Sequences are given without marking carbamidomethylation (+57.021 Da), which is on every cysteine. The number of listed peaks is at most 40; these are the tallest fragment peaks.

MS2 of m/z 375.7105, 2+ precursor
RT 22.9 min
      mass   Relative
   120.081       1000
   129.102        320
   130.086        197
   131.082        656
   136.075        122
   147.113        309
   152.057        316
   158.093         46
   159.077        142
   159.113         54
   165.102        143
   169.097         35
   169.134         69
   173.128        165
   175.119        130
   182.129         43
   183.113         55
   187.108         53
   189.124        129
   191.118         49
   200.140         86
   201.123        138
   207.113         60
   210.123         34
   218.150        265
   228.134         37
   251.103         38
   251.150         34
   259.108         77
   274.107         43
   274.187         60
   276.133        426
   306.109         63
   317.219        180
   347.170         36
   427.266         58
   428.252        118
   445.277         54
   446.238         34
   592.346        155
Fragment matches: imm F (120.081); a2 (131.082); internal FQ (276.133); y1-H2O (129.102); y1 (147.113); y2 (218.150); y1-NH3 (130.086); y3 (317.219); y5 (592.346); b2 (159.077); y2-NH3 (201.123); y4-NH3 (428.252); y2-H2O (200.140); y4-H2O (427.266); y4 (445.277); internal QV (228.134); internal AFQ (347.170); internal AFQV (446.238)
Best match: SAFQVAK
Estimated confidence: 99%
Mods: none | Chemical formula: C34H55N9O10 | Calculated mass: 749.4072 Da | Mass error: -1.0 ppm | Cleavages seen: 5 of 6 | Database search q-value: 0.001 | Protein's organism: Proteus mirabilis | Neutral mass: 749.406 Da

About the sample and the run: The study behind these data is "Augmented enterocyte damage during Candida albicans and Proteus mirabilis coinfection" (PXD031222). Species in the dataset: Candida albicans and Proteus mirabilis HI4320. Recorded for this sample: strain: HI4320; medium: KBM cell culture medium; treatment: none (unconditioned medium); time: 5 h. Proteins were subjected to digestion with trypsin. The instrument used was Q Exactive HF.